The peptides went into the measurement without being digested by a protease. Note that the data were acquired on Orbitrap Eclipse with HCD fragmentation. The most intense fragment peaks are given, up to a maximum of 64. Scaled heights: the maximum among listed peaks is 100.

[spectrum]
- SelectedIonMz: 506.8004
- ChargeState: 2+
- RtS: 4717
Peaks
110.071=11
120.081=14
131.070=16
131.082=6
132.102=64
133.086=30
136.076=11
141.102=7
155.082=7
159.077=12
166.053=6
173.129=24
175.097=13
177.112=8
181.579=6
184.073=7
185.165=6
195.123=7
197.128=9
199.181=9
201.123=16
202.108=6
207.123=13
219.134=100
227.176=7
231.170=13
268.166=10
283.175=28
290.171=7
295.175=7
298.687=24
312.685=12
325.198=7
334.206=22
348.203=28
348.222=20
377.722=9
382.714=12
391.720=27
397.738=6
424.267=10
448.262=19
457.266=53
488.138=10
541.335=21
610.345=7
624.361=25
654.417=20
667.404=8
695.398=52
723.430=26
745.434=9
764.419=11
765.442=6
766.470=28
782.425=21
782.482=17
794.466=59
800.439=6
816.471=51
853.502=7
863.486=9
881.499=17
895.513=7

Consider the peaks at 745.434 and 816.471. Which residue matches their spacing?
The distance between the peaks is 71.037, which fits the residue mass of alanine (A), 71.037.

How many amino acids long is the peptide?
9 residues.

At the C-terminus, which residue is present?
L/I (leucine or isoleucine).

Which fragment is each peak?
132.102 y(1), 219.134 y(2), 290.171 y(3), 745.434 y(6), 816.471 y(7), 457.266 y(8) 2+, 197.128 b(2), 268.166 b(3), 424.267 b(4), 610.345 b(5), 723.430 b(6), 794.466 b(7), 397.738 b(7) 2+, 881.499 b(8), 201.123 y(2)-H2O, 895.513 y(8)-H2O, 448.262 y(8)-H2O 2+, 863.486 b(8)-H2O, 766.470 a(7), 853.502 a(8), 131.082 int(AS-CO), 159.077 int(AS), 325.198 int(PAR), 624.361 int(PARWL), 695.398 int(PARWLA)

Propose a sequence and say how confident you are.
VPARWLASL - 99%

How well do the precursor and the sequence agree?
Using the theoretical m/z of 506.8006, one obtains an error of -0.3 ppm.

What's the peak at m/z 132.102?
m/z 132.102 corresponds to y(1), i.e. the last residue (L), charge 1+.

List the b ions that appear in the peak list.
b2, b3, b4, b5, b6, b7 and b8.

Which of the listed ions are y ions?
y1, y2, y3, y6, y7 and y8.